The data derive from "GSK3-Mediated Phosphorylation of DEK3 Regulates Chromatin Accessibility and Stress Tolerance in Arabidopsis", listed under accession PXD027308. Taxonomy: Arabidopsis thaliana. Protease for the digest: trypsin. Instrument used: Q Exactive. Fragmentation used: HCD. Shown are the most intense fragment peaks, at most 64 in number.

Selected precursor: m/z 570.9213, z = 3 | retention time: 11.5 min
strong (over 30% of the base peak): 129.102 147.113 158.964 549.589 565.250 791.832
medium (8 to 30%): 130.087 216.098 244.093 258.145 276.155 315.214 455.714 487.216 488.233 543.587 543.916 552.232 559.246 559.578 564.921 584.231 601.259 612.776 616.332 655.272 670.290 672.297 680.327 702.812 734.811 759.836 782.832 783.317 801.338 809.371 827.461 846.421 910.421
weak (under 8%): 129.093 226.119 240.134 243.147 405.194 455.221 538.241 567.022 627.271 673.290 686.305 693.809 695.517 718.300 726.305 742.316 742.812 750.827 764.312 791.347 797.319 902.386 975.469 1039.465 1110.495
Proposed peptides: {"KNEDNAETQ[Deamidated]KM[Oxidation]EEK": "firm"}
Chemical formula: C67H111N19O31S
Mass error: +0.4 ppm
Cleavages seen: 13 of 13
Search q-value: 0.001
Measured neutral mass: 1709.742 Da
Residues whose order the peaks leave open: none
Ions assigned: 129.102 -> y1-H2O, 130.087 -> y1-NH3, 147.113 -> y1, 216.098 -> internal-NE-CO, 226.119 -> b2-NH3, 243.147 -> b2, 244.093 -> internal-NE, 258.145 -> y2-H2O, 276.155 -> y2, 405.194 -> y3, 455.714 -> y7++, 487.216 -> b4, 488.233 -> y4-CH4SO, 549.589 -> precursor-CH4SO+++, 552.232 -> y4, 564.921 -> precursor-H2O+++, 565.250 -> precursor-NH3+++, 584.231 -> b5-NH3, 601.259 -> b5, 612.776 -> y10++, 616.332 -> y5-CH4SO, 655.272 -> b6-NH3, 670.290 -> y11++, 672.297 -> b6, 680.327 -> y5, 702.812 -> y12-CH4SO++, 718.300 -> b12++, 734.811 -> y12++, 759.836 -> y13-CH4SO++, 782.832 -> b13++, 791.832 -> y13++, 801.338 -> b7, 809.371 -> y6, 846.421 -> y7-CH4SO, 902.386 -> b8, 910.421 -> y7, 975.469 -> y8-CH4SO, 1039.465 -> y8, 1110.495 -> y9